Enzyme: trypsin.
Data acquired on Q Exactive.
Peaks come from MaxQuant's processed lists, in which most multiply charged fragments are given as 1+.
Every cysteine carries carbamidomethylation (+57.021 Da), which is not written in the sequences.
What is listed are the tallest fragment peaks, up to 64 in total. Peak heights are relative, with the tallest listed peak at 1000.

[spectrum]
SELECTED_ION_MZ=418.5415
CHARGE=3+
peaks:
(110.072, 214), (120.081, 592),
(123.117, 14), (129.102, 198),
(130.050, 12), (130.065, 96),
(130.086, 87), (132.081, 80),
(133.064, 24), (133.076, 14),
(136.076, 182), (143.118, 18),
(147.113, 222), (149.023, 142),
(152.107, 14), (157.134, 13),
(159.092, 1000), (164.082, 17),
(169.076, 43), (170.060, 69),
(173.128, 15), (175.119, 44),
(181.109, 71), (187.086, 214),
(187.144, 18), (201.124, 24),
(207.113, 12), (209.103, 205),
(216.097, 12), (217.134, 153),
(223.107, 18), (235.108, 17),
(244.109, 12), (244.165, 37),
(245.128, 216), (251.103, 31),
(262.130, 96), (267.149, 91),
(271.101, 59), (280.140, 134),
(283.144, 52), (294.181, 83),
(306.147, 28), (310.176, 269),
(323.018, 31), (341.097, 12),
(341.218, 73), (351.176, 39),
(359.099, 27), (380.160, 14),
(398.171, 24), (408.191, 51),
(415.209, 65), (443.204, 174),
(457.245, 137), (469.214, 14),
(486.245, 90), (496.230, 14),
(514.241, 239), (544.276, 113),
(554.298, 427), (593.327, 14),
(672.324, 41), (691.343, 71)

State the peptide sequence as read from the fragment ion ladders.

The precursor at m/z 418.5415, charge 3+, has a neutral mass of 1252.603 Da.

Series: y; read from: C-terminus; start: water plus a proton (19.018):
y1 147.113: +128.095 = K
y2 310.176: +163.063 = Y
y3 457.245: +147.069 = F
y4 554.298: +97.053 = P
Last y ion to whole peptide (MH+): 699.31 = residues not identified by this step

Beginning at a proton (1.007), read the b ions from the N-terminus:
b2 209.103: +208.096 = a gap, perhaps A + H
b3 280.140: +71.037 = A
b4 443.204: +163.064 = Y
b5 514.241: +71.037 = A

b 514.241 plus y 554.298 differs from the neutral mass plus two protons by 186.08 = W

That gives [gap 208.096]AYAWPFYK; these steps do not settle the rest.

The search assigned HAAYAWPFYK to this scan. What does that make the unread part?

HA accounts for the 208.096 gap (calc. 208.096).
Whole peptide: calculated 1252.603 Da, measured 1252.603.

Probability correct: 99%
What each peak is: 147.113 is y1, 310.176 is y2, 457.245 is y3, 554.298 is y4, 209.103 is b2, 280.140 is b3, 443.204 is b4, 514.241 is b5, 129.102 is y1-H2O, 130.086 is y1-NH3, 262.130 is b3-H2O, 496.230 is b5-H2O, 181.109 is a2, 415.209 is a4, 486.245 is a5, 207.113 is int(AY-CO), 217.134 is int(PF-CO), 235.108 is int(AY), 245.128 is int(PF), 306.147 is int(AAY), 408.191 is int(PFY), 110.072 is immonium H, 120.081 is immonium F, 136.076 is immonium Y, 159.092 is immonium W